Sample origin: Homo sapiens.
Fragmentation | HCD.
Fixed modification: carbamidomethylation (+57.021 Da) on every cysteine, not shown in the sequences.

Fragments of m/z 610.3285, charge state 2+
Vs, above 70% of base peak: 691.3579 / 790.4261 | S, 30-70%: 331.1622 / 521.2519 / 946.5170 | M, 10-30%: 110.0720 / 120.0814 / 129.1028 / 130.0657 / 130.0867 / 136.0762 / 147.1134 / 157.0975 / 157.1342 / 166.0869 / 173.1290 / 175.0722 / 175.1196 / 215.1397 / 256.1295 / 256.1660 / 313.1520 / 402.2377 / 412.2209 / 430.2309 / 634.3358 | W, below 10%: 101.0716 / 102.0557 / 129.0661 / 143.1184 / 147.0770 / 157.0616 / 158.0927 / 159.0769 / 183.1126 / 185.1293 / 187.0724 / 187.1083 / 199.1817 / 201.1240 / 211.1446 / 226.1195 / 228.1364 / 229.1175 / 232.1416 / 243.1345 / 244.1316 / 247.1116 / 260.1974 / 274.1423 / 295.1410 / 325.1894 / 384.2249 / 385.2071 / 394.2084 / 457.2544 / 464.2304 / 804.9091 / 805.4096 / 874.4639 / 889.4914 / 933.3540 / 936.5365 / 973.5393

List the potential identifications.
SSVGVVGLGTMGR, probability 99%

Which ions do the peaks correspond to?
129.1028 -> internal-VG-CO, 147.0770 -> a2, 157.0616 -> b2-H2O, 157.0975 -> internal-VG, 158.0927 -> y1-NH3, 159.0769 -> internal-GT, 175.0722 -> b2, 175.1196 -> y1, 187.1083 -> internal-SV, 226.1195 -> internal-SVG-H2O, 228.1364 -> internal-GLG, 232.1416 -> y2, 244.1316 -> internal-SVG, 256.1295 -> b3-H2O, 256.1660 -> internal-VGV, 274.1423 -> b3, 313.1520 -> b4-H2O, 331.1622 -> b4, 402.2377 -> a5, 412.2209 -> b5-H2O, 430.2309 -> b5, 464.2304 -> y4, 521.2519 -> y5, 634.3358 -> y6, 691.3579 -> y7, 790.4261 -> y8, 889.4914 -> y9, 946.5170 -> y10

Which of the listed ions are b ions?
b2, b3, b4 and b5.

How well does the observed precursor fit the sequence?
The expected m/z is 610.3268, making the error +2.8 ppm.